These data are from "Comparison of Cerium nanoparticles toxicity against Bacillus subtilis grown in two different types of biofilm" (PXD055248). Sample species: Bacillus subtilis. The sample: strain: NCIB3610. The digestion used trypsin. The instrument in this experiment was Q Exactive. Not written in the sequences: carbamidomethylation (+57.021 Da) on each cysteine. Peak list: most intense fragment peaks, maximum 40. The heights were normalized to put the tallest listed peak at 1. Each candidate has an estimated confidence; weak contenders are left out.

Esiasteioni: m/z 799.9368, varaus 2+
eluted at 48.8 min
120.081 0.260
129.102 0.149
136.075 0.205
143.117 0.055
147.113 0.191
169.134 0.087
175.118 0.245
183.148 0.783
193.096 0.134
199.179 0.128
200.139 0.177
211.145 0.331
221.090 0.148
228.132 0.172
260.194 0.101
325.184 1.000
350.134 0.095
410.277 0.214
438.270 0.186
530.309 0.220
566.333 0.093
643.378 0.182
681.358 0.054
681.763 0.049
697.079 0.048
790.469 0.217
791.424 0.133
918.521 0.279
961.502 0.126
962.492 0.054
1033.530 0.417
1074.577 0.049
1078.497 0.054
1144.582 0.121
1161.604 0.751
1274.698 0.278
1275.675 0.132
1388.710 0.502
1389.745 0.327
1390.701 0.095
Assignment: PINIQDQFLNQIR, almost certain
Molecular formula: C71H115N21O21; Theoretical neutral mass: 1597.8576 Da; Explained intensity: 75%; Bond coverage: 9 of 12; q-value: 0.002; Source protein: RNA-binding protein Hfq (hfq, O31796); Taxon: Bacillus subtilis; Neutral mass: 1597.859 Da
Marked peaks: {"120.08": "imm F", "175.12": "y1", "183.15": "a2", "200.14": "internal IN-CO", "211.15": "b2", "228.13": "internal IN", "325.18": "b3", "410.28": "a4", "438.27": "b4", "530.31": "y4", "566.33": "b5", "643.38": "y5", "681.36": "b6", "790.47": "y6", "791.42": "prec-NH3++", "918.52": "y7", "1033.53": "y8", "1144.58": "y9-NH3", "1161.60": "y9", "1274.70": "y10", "1388.71": "y11"}